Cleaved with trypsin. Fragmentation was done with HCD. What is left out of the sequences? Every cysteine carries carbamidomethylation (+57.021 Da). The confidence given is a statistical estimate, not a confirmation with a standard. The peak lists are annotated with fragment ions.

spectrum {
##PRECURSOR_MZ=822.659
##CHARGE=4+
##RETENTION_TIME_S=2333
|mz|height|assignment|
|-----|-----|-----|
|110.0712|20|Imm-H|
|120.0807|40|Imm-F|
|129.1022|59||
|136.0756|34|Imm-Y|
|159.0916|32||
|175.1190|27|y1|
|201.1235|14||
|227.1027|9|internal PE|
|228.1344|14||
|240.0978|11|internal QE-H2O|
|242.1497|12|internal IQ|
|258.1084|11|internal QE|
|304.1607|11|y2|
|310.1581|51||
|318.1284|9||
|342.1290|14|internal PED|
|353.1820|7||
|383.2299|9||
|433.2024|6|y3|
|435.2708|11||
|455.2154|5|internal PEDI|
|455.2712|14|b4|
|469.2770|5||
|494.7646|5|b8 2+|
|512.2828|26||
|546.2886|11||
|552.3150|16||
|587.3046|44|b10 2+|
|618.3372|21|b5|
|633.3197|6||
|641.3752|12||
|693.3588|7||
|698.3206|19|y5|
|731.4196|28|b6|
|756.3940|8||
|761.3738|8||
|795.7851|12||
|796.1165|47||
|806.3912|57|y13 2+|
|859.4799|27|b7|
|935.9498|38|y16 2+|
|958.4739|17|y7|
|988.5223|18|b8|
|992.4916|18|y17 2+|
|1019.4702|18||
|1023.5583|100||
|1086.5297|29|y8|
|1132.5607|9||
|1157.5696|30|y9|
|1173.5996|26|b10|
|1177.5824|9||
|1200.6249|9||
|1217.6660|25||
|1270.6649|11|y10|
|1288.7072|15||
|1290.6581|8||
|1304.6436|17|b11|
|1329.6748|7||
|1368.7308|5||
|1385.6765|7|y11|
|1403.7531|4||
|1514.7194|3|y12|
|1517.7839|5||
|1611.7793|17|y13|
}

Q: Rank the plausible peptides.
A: RGIQYLQEQGMLGTTPEDIAQFLHQEER
Match probability: 99%